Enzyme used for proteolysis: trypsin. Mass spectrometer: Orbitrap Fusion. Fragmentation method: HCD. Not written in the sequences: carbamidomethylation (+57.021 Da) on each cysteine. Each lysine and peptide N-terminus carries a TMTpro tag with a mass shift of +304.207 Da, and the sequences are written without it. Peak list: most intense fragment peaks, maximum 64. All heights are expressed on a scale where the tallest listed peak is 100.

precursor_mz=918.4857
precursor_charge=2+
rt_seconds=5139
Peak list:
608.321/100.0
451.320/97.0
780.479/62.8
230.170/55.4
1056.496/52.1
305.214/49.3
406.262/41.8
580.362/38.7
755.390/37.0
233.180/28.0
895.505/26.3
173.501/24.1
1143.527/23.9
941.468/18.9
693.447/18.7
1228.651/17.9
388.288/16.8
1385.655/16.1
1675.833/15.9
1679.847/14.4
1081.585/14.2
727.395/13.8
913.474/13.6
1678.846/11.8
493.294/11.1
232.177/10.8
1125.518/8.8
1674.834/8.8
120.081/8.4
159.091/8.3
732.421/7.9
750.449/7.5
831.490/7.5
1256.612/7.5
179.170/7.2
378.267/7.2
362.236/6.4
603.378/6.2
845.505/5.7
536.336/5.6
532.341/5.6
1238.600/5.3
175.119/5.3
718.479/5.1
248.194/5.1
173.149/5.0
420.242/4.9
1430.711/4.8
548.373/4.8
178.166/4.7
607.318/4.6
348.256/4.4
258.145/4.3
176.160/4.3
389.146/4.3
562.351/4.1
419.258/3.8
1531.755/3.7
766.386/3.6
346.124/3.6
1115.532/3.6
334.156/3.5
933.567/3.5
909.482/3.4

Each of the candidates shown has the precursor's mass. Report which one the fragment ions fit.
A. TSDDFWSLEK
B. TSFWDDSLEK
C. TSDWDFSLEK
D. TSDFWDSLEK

Chosen: D (TSDFWDSLEK). The number of matched b and y ions is 13 for A, 13 for B, 13 for C and 17 for D.

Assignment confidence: 0.99
Annotated peaks: immonium F at 120.081; immonium W at 159.091; cleaved tag at 305.214; int(FW) at 334.156; a1+ at 378.267; int(WDS) at 389.146; b1+ at 406.262; y1+ at 451.320; b2+ at 493.294; y2-H2O+ at 562.351; y2+ at 580.362; b3+ at 608.321; y3+ at 693.447; a4+ at 727.395; b4+ at 755.390; y4+ at 780.479; y5+ at 895.505; p-H2O++ at 909.482; a5+ at 913.474; b5+ at 941.468; b6+ at 1056.496; y6+ at 1081.585; a7+ at 1115.532; b7-H2O+ at 1125.518; b7+ at 1143.527; y7+ at 1228.651; b8-H2O+ at 1238.600; b8+ at 1256.612; b9+ at 1385.655; y9+ at 1430.711